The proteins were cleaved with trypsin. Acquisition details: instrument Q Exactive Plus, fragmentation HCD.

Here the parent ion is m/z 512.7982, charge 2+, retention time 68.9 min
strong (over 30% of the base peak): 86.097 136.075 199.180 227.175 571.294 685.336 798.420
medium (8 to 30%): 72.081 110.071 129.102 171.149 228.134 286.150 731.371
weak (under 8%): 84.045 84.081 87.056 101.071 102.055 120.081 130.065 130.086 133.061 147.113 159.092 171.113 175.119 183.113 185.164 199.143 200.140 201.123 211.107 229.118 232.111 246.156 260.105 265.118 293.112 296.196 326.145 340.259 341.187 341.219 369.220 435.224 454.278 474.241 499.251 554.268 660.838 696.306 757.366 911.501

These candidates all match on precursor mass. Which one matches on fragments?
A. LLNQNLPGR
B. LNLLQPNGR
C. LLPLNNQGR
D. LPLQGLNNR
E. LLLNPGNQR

Best fit: E
Count of matched b and y ions: 5 for A, 6 for B, 5 for C, 2 for D and 9 for E.

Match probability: 0.99
Ions assigned:
84.045	immonium Q-NH3
86.097	immonium L/I
87.056	immonium N
101.071	immonium Q
175.119	y1
199.180	a2
200.140	int LN-CO
227.175	b2
228.134	int LN
286.150	y5 2+
340.259	b3
341.219	int LLN
474.241	y4
554.268	y5-NH3
571.294	y5
685.336	y6
798.420	y7
911.501	y8